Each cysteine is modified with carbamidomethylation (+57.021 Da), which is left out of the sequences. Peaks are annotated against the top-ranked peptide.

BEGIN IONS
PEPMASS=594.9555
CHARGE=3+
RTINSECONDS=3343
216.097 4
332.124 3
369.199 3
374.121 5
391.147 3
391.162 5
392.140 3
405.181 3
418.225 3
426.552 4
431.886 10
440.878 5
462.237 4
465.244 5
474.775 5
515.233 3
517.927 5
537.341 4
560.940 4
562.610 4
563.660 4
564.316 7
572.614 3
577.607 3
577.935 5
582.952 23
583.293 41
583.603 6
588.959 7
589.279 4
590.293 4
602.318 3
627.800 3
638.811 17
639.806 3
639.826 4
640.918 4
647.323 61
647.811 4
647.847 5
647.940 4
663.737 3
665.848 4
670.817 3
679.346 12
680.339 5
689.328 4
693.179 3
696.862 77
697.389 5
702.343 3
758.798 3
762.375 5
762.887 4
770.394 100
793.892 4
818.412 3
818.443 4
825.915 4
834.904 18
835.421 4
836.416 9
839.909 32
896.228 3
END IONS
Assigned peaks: y4 564.316; y5 679.346; y6++ 418.225; y9++ 583.293; y10++ 647.323; y11++ 696.862; y12++ 770.394; y13++ 834.904; b3 391.162; y6-NH3 818.412; y10-NH3++ 638.811; y13-H2O++ 825.915; a2 216.097; precursor-H2O+++ 588.959; precursor-NH3+++ 589.279
Peptide candidates:
#1 NEFVQGCLRDEFLR (0.99)
Modified residues: only the fixed ones | Chemical formula: C77H119N23O24S | Theoretical neutral mass: 1781.8519 Da | Matched intensity: 60% | Bond coverage: 8 of 13 | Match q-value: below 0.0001 | Order not fixed by the main ion series: G6-L8, E11-R14

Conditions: Taxonomy: Adineta vaga. Conditions of this sample: material: whole animal soluble protein extract. The peptides come from proteins digested with trypsin. Source instrument: timsTOF Pro.